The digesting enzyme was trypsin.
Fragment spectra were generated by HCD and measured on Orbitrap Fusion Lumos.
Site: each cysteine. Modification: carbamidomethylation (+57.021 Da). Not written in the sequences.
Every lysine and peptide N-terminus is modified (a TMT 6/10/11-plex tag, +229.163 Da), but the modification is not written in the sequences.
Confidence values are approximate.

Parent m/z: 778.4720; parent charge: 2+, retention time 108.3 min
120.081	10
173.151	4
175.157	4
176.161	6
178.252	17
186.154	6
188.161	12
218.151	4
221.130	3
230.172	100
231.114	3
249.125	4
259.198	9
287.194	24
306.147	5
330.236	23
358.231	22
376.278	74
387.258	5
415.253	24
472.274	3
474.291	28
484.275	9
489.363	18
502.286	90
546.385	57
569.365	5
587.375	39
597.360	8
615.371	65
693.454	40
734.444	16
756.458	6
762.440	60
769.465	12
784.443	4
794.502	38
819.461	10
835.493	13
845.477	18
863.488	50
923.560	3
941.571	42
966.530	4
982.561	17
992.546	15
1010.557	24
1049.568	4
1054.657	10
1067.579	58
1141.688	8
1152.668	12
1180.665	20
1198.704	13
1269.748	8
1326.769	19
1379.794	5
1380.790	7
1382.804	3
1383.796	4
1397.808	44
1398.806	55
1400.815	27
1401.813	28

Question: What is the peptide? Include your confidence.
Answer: GAGSIFTFGIK - 99%

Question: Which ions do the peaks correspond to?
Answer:
y1+	376.278
y2+	489.363
y3+	546.385
y4+	693.454
y5+	794.502
y6+	941.571
y7+	1054.657
y8+	1141.688
y9+	1198.704
y10+	1269.748
b1+	287.194
b2+	358.231
b3+	415.253
b4+	502.286
b5+	615.371
b6+	762.440
b7+	863.488
b8+	1010.557
b9+	1067.579
b10+	1180.665
y6-H2O+	923.560
b4-H2O+	484.275
b5-H2O+	597.360
b7-H2O+	845.477
b8-H2O+	992.546
b9-H2O+	1049.568
a1+	259.198
a2+	330.236
a3+	387.258
a4+	474.291
a5+	587.375
a6+	734.444
a7+	835.493
a8+	982.561
a10+	1152.668
prec-H2O++	769.465
FT-CO internal	221.130
FT-H2O internal	231.114
FT internal	249.125
TFG internal	306.147
imm(F)	120.081
whole tag	230.172

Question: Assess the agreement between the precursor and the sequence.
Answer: Error +7.6 ppm vs. calculated m/z 778.4661.